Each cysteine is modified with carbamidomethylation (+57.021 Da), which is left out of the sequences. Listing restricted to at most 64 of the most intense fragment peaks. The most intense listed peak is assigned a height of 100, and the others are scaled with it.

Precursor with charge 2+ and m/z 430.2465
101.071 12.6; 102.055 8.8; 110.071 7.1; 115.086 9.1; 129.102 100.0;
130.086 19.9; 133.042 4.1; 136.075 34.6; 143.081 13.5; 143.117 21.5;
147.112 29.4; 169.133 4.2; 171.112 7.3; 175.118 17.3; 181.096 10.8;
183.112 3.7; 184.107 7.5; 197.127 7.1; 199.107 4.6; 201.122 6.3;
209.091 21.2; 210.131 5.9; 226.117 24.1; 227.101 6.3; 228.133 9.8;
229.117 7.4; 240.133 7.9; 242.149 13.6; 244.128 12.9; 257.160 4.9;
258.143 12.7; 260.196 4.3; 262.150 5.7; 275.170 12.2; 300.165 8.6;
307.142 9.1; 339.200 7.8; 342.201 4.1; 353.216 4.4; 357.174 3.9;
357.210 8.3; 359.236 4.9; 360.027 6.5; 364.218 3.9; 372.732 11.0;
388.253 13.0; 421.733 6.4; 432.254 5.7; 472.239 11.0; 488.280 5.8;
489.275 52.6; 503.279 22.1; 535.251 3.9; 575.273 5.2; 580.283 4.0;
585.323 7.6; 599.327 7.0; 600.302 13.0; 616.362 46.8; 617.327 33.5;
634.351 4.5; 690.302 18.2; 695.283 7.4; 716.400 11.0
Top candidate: DKEVIQK
Assignment confidence: medium
Fragment annotation:
m/z 147.112: y1
m/z 275.170: y2
m/z 388.253: y3
m/z 616.362: y5
m/z 372.732: y6²⁺
m/z 244.128: b2
m/z 472.239: b4
m/z 585.323: b5
m/z 129.102: y1-H2O
m/z 130.086: y1-NH3
m/z 257.160: y2-H2O
m/z 258.143: y2-NH3
m/z 364.218: y6-NH3²⁺
m/z 226.117: b2-H2O
m/z 227.101: b2-NH3
m/z 421.733: p-NH3²⁺
m/z 339.200: internal KEV-H2O
m/z 342.201: internal EVI
m/z 357.210: internal KEV
m/z 101.071: imm Q
m/z 102.055: imm E

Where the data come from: The sample under study is from Actinia fragacea. Sample conditions: extract: SDT buffer protein extract, trypsin digest. Cleavage enzyme: trypsin. Instrument: Q Exactive HF, HCD.